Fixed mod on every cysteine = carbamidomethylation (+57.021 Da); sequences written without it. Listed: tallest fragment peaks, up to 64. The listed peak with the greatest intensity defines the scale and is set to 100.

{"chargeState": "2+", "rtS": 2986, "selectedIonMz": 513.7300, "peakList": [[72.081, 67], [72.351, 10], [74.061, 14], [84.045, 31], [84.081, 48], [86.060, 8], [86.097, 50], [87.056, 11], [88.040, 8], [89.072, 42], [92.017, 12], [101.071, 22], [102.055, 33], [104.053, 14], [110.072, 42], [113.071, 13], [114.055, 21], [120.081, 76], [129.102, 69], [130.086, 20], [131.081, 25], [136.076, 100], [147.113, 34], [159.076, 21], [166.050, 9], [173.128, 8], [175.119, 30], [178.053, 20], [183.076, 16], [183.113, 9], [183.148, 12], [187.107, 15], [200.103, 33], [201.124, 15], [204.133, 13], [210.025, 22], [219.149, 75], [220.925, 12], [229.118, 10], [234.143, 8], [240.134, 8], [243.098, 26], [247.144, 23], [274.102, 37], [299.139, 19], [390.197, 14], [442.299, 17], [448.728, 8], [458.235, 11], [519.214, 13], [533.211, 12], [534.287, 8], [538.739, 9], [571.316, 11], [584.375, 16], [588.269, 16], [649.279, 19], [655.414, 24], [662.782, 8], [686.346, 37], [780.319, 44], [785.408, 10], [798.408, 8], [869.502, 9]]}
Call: FVMSGDGEGK (confidence 0.99)
PTMs: none | Elemental formula: C43H67N11O16S | Calculated monoisotopic mass: 1025.4488 Da | Precursor mass error: -3.3 ppm | Backbone bonds with an ion: 5 of 9 | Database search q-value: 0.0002
Explained peaks: imm F 120.081 | a2 219.149 | y1-18 129.102 | imm V 72.081 | imm K-17 84.081 | y8 780.319 | y1 147.113 | imm E 102.055 | imm E-18 84.045 | b2 247.144 | y1-17 130.086 | y7 649.279 | y2-17 187.107 | imm M 104.053 | y4 390.197 | y2 204.133 | imm D 88.040
Apparently also in the isolation window: SADVAAAPVVK (2+, m/z 514.29): b2 159.076 | b3 274.102 | y4 442.299 | y6 584.375 | y7 655.414

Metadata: Species sampled: Arabidopsis thaliana. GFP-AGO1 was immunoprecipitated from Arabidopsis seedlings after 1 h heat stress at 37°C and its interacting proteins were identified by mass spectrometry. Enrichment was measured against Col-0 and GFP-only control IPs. The sample: material: seedlings, GFP immunoprecipitate. Proteolysis: trypsin. Note that the instrument was Q Exactive Plus.